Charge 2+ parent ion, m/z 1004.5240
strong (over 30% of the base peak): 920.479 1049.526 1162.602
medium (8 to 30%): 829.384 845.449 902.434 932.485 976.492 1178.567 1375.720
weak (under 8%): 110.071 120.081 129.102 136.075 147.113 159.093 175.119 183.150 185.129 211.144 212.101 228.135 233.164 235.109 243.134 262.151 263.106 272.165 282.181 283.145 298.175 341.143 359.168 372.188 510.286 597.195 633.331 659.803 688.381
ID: LKDFENVLEPMFLAWR 0.90
Chemical formula: C95H142N22O24S
Theoretical neutral mass: 2007.0288 Da
Cleavages seen: 5 of 15
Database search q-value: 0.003
From protein: assimilatory sulfite reductase (ferredoxin) (PPAR00522_LOCUS3157, A0A7S0UMK6)
Position in protein: 578-593
Stretches of unproven order: L1-E5, N6-V7, P10-W15
Fragment ions:
120.08: F immonium
159.09: W immonium
175.12: y1
185.13: internal LA
243.13: internal LE
633.33: b5
920.48: y7
1049.53: y8
1162.60: y9
1375.72: y11

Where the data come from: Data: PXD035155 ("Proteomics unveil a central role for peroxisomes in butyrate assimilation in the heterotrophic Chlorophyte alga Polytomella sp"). Sample from Polytomella sp. SAG 198.80. Cleavage enzyme: trypsin. Analysis was carried out on Q Exactive HF.